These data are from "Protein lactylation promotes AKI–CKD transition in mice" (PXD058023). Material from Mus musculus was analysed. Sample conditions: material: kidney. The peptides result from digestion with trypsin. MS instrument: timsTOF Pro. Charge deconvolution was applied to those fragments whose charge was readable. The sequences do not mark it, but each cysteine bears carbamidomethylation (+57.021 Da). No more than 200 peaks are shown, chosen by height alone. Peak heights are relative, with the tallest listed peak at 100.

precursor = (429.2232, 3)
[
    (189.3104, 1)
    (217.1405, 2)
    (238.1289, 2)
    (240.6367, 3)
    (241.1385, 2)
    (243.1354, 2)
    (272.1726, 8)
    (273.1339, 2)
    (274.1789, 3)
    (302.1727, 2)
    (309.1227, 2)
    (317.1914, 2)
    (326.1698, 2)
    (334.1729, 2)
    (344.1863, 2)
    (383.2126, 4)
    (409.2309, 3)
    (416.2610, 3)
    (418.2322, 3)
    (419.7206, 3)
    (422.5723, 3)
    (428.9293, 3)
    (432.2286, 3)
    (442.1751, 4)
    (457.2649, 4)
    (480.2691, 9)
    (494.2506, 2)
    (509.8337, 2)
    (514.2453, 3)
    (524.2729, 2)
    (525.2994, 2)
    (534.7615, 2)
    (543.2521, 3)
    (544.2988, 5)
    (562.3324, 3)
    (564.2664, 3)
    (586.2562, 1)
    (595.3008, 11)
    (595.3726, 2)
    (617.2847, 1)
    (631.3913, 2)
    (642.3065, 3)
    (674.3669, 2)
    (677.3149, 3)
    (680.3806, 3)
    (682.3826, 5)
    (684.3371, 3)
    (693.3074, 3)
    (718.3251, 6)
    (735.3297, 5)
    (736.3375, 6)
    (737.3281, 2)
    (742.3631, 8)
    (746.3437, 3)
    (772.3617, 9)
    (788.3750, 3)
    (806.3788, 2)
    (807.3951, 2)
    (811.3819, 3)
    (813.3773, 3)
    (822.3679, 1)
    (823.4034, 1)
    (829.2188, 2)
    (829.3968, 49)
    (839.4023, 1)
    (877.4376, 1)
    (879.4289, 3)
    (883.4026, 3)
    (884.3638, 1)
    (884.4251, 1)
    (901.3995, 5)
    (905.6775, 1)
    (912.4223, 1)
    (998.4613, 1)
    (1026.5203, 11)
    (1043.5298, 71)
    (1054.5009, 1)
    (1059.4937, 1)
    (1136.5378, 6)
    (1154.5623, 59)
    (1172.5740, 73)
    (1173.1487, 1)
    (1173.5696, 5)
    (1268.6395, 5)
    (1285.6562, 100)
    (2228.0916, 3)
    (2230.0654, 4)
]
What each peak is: 272.1726 = y2 +PR, 409.2309 = y3 +H, 480.2691 = y4 +A, 240.6367 = y4^2, 595.3008 = y5 +D, 742.3631 = y6 +F, 829.3968 = y7 +S, 1043.5298 = y8 +K[+86.0368], 1172.5740 = y9 +E, 243.1354 = b2 +IE, 457.2649 = b3 +K[+86.0368], 544.2988 = b4 +S, 877.4376 = b7 +FDA, 811.3819 = y7-18, 1154.5623 = y9-18, 788.3750 = b6-18, 1285.6562 = precursor, 274.1789 = internal-K[+86.0368]S-28, 302.1727 = internal-K[+86.0368]S, 564.2664 = internal-K[+86.0368]SFD, 1173.5696 = y9+i
Peptide matches:
- IEK[+86.0368]SFDAHPR: 0.90
Elemental formula: C57H88N16O18
Monoisotopic mass: 1284.6462 Da
Precursor error: +1.2 ppm
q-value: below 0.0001
Measured neutral mass: 1284.648 Da